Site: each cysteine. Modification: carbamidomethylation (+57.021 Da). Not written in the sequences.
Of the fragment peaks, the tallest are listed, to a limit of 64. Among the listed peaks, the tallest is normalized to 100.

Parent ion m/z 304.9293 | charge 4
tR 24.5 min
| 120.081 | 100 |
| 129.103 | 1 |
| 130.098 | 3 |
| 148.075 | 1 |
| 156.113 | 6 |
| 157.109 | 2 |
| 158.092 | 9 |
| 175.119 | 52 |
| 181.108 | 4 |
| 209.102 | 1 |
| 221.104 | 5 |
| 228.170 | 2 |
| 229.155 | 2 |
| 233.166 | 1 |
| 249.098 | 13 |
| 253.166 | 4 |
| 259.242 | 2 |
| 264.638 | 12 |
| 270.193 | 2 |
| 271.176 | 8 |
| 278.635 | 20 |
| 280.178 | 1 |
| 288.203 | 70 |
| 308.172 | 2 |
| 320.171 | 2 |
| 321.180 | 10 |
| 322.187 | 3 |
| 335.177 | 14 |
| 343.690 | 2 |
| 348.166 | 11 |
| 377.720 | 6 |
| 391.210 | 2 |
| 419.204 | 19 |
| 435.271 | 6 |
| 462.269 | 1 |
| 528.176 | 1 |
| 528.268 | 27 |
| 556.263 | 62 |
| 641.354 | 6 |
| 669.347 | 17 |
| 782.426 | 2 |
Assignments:
y1: 175.119
y2: 288.203
y3: 435.271
b2: 249.098
b3: 348.166
b4: 419.204
b5: 556.263
b5^2: 278.635
b6: 669.347
b6^2: 335.177
b7: 782.426
y1-H2O: 157.109
y1-NH3: 158.092
y2-H2O: 270.193
y2-NH3: 271.176
a2: 221.104
a3: 320.171
a4: 391.210
a5: 528.268
a6: 641.354
internal AH-CO: 181.108
internal AH: 209.102
internal HVA: 308.172
internal AHL: 322.187
immonium F: 120.081
Possible identities:
1. (-18.01)-EHVAHLLFLR, moderate

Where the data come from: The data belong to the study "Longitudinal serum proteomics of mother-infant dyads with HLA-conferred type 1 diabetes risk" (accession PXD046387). The sample analysed here came from Homo sapiens. Recorded for this sample: material: serum; clinical group: HLA-conferred type 1 diabetes risk; time: time of delivery. Cleavage enzyme: trypsin. Precursors were fragmented using HCD; instrument: Q Exactive HF.